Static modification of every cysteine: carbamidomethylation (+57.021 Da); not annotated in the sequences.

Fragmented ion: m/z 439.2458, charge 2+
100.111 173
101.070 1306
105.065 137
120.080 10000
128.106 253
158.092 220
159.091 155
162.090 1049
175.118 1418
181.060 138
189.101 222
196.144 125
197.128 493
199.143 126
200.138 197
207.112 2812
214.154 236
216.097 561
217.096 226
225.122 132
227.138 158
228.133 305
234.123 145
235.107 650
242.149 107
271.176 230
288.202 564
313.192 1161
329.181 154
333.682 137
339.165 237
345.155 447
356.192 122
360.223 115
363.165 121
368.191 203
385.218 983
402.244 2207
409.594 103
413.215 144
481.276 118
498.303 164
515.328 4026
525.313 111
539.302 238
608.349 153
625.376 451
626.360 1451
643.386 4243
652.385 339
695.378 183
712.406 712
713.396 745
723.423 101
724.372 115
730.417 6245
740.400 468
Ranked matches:
- FSQINLR [0.99]
Calculated mass: 876.4818 Da
Mass error: -5.4 ppm
Matched intensity: 84%
Bond coverage: 6 of 6
Source protein: histidine kinase (Fjoh_4193, A5FC73)
Neutral mass: 876.477 Da
Order not shown by the fragments: none
Labelled peaks:
100.111 173 ?
101.070 1306 Imm-Q
105.065 137 ?
120.080 10000 Imm-F
128.106 253 ?
158.092 220 y1-17
159.091 155 ?
162.090 1049 ?
175.118 1418 y1
181.060 138 ?
189.101 222 ?
196.144 125 ?
197.128 493 ?
199.143 126 ?
200.138 197 internal IN-28
207.112 2812 a2
214.154 236 internal QI-28
216.097 561 internal SQ
217.096 226 b2-18
225.122 132 ?
227.138 158 ?
228.133 305 internal IN
234.123 145 ?
235.107 650 b2
242.149 107 internal QI
271.176 230 y2-17
288.202 564 y2
313.192 1161 ?
329.181 154 internal SQI
333.682 137 ?
339.165 237 ?
345.155 447 b3-18
356.192 122 internal QIN
360.223 115 ?
363.165 121 b3
368.191 203 ?
385.218 983 y3-17
402.244 2207 y3
409.594 103 ?
413.215 144 ?
481.276 118 ?
498.303 164 y4-17
515.328 4026 y4
525.313 111 ?
539.302 238 ?
608.349 153 ?
625.376 451 ?
626.360 1451 y5-17
643.386 4243 y5
652.385 339 ?
695.378 183 ?
712.406 712 y6-18
713.396 745 y6-17
723.423 101 ?
724.372 115 ?
730.417 6245 y6
740.400 468 ?

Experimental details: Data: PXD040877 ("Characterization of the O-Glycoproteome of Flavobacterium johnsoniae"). Sample source (organism): Flavobacterium johnsoniae UW101. The protease here was trypsin. Tandem mass spectra were obtained on Orbitrap Fusion Lumos.